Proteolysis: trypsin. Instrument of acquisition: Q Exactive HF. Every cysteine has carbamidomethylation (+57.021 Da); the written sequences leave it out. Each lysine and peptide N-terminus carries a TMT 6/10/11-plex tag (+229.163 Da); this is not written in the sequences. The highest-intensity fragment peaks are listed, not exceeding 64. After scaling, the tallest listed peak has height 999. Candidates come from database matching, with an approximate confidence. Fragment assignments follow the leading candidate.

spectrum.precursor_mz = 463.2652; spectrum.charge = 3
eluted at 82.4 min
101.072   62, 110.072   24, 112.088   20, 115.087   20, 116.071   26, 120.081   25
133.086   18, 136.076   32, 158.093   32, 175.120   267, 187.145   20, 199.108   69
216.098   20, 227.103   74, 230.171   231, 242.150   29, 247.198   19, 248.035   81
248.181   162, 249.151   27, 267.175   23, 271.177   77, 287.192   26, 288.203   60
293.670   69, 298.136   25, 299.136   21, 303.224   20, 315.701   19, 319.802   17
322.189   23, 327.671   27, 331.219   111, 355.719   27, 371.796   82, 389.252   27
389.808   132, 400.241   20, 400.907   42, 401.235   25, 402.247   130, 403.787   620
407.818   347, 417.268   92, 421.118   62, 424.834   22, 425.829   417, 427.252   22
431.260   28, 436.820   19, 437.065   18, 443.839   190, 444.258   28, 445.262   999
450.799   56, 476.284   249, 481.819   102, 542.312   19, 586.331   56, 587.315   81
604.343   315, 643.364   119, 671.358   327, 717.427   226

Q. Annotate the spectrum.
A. y1+ +R (175.120) | y2+ +L (288.203) | y3+ +T (389.252) | y4+ +S (476.284) | y5+ +Q (604.343) | y6+ +I (717.427) | b1+ +T (331.219) | b2+ +N (445.262) | b3+ +P (542.312) | b4+ +E (671.358) | y1-NH3+ (158.093) | y2-NH3+ (271.177) | y5-H2O+ (586.331) | y5-NH3+ (587.315) | y5-H2O++ (293.670) | b2-H2O+ (427.252) | a1+ (303.224) | a2+ (417.268) | a4+ (643.364) | int PE-CO (199.108) | int QS (216.098) | int PE (227.103) | int IQ (242.150) | immonium Q (101.072) | immonium R-NH3 (112.088) | whole tag (230.171)

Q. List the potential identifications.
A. TNPEIQSTLR [secure, 99%]